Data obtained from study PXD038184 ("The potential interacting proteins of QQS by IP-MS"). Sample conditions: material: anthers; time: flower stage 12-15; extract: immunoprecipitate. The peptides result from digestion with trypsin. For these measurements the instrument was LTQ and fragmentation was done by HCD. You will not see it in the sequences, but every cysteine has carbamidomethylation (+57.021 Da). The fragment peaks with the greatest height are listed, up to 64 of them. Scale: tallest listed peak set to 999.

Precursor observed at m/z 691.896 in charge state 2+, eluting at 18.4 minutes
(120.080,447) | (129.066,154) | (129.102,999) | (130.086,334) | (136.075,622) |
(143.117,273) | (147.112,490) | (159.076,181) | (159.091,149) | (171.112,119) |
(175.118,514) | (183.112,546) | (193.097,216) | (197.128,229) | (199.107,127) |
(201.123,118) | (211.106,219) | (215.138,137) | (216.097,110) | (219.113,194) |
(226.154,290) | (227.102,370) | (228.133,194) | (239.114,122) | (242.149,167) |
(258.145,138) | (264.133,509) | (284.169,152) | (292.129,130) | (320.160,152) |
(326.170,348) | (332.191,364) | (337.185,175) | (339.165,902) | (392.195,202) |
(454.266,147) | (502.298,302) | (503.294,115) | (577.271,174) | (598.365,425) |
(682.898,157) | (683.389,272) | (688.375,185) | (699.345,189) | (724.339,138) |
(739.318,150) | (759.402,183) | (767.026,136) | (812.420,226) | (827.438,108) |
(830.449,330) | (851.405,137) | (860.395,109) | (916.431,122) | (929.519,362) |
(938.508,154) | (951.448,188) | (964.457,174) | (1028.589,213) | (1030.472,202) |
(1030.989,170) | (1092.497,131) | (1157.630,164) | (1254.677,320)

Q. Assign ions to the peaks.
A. 147.11 -> y1 +K; 332.19 -> y3 +GQ; 502.30 -> y5 +GI; 688.38 -> y6 +W; 830.45 -> y8 +AA; 929.52 -> y9 +V; 1028.59 -> y10 +V; 1157.63 -> y11 +E; 1254.68 -> y12 +P; 226.15 -> b2 +KP; 454.27 -> b4 +EV; 938.51 -> b9; 129.10 -> y1-H2O; 130.09 -> y1-NH3; 258.15 -> y2-NH3; 337.19 -> b3-H2O; 228.13 -> int(GIG); 242.15 -> int(VAA); 326.17 -> int(PEV); 159.09 -> immonium W

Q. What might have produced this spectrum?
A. KPEVVAAWGIGQK 99%